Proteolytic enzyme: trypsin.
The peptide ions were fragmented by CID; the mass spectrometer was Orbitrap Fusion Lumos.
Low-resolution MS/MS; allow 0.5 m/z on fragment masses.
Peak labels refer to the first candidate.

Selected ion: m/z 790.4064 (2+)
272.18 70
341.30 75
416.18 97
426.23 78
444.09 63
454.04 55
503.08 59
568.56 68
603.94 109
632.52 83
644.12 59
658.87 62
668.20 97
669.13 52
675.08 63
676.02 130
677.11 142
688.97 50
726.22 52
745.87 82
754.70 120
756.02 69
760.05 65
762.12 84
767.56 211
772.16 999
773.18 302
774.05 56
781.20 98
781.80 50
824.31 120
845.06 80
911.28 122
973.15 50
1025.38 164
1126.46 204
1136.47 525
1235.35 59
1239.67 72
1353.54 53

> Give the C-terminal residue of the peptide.
R (arginine).

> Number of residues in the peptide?
Residues: 15.

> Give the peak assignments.
  272.18 y2
  416.18 y4
  503.08 y5
  767.56 y7
  824.31 y8
  911.28 y9
  1025.38 y10
  1126.46 y11
  1239.67 y12
  1353.54 y13
  677.11 y13²⁺
  341.30 b3
  454.04 b4
  668.20 y13-H2O²⁺
  426.23 a4
  1136.47 a11
  781.20 prec-H2O²⁺

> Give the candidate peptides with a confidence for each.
{"IINLTNSGYTSGSPR": 0.99}

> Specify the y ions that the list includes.
y2, y4, y5, y7, y8, y9, y10, y11, y12 and y13.

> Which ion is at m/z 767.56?
The signal at m/z 767.56 corresponds to y7, namely the last 7 residues (YTSGSPR), charge 1+.

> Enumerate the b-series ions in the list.
b3 and b4.

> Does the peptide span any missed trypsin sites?
None present.